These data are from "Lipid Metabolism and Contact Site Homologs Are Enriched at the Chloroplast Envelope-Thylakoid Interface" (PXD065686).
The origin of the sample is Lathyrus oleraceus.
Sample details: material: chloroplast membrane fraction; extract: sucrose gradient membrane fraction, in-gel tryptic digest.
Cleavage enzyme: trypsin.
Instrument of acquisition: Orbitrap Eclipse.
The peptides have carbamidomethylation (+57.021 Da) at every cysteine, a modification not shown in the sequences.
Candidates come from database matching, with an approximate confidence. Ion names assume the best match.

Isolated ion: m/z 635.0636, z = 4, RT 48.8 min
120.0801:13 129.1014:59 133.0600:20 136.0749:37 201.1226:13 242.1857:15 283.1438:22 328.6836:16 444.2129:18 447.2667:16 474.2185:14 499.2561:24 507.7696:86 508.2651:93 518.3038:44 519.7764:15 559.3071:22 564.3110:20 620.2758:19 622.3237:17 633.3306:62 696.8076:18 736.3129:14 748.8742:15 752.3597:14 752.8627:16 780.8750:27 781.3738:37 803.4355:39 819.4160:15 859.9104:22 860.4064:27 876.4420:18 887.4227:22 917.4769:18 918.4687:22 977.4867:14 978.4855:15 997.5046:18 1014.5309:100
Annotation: 447.2667 [y4], 518.3038 [y5], 633.3306 [y6], 803.4355 [y8], 917.4769 [y9], 1014.5309 [y10], 507.7696 [y10++], 564.3110 [y11++], 752.3597 [y15++], 780.8750 [y16++], 859.9104 [y18++], 242.1857 [b2], 559.3071 [b5], 328.6836 [b6++], 819.4160 [b7], 876.4420 [b8], 977.4867 [b9], 129.1014 [y1-H2O], 997.5046 [y10-NH3], 499.2561 [y10-NH3++], 748.8742 [y16-CH4SO++], 696.8076 [b14-H2O++], 136.0749 [imm. Y], 752.8627 [y15++ M+1], 781.3738 [y16++ M+1], 860.4064 [y18++ M+1], 978.4855 [b9 M+1]
Likeliest peptide: IKTDTPYGTGGGM[+15.9949]DLPNGLDASGRK
Match confidence: 99%
Calculated mass: 2536.2228 Da | Error: +1.0 ppm | Cleavages seen: 14 of 24 | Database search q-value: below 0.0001 | Organism: Pisum sativum | Residues whose order the peaks leave open: I1-K2, T3-T5, G11-D14, G18-L19, S22-K25